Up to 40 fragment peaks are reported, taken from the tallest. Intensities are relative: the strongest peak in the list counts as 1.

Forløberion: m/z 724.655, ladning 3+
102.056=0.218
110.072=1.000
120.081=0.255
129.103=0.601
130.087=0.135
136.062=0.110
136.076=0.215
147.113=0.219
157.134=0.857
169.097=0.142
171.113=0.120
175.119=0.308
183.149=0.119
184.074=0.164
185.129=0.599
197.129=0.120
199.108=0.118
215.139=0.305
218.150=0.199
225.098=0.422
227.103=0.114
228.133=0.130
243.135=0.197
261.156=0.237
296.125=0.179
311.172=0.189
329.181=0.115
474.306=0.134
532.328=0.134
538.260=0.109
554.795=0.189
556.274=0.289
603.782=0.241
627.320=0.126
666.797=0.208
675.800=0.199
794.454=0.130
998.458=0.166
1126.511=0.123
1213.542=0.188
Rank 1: EDDVKPAQDQYTGAAYGMGR (tentative)
Assigned peaks:
y1 175.12
b9 998.46
b10 1126.51
a1 102.06
Imm-Y 136.08

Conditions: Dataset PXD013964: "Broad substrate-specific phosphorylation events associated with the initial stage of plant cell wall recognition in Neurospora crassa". The biological material was derived from Neurospora crassa. The sample: strain: FGSC 2489; genotype: wild type; medium: Vogel's salts, pre-grown on 2% sucrose; treatment: D-galacturonic acid + L-rhamnose; dose: 1 mM each; time: 2 minute; extract: IMAC phosphopeptide enrichment. The digest was prepared with trypsin. The experiment used Q Exactive as its mass spectrometer.